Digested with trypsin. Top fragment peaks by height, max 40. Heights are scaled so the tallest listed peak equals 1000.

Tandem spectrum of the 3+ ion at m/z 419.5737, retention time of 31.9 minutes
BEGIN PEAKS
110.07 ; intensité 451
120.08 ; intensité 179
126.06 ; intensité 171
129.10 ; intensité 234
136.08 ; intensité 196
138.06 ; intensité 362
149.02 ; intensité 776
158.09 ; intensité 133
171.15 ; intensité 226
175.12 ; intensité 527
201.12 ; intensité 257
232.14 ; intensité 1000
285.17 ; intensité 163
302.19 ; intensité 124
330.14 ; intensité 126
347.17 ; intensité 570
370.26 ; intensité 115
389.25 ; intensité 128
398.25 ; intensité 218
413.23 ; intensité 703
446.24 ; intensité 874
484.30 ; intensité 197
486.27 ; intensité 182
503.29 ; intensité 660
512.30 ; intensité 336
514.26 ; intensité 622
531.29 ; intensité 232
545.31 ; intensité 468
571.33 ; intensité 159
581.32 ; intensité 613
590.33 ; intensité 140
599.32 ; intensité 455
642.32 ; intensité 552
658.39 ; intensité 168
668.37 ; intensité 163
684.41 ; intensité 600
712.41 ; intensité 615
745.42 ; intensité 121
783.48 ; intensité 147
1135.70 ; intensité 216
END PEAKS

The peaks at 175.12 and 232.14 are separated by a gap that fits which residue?
Difference 57.02, in line with glycine (G) (residue mass 57.02).

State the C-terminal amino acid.
Arginine, written R.

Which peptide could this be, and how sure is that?
RGAQVSLVVN[+0.9840]GR, almost certain

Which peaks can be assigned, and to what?
232.14 y2+
446.24 y4+
413.23 b4+
712.41 b7+
581.32 b6-H2O+
684.41 a7+
347.17 y3+
175.12 y1+
545.31 y5+
599.32 b6+
512.30 b5+
201.12 int(SL)
484.30 a5+
658.39 y6+
285.17 b3+
571.33 a6+
158.09 y1-NH3+
330.14 y3-NH3+
745.42 y7+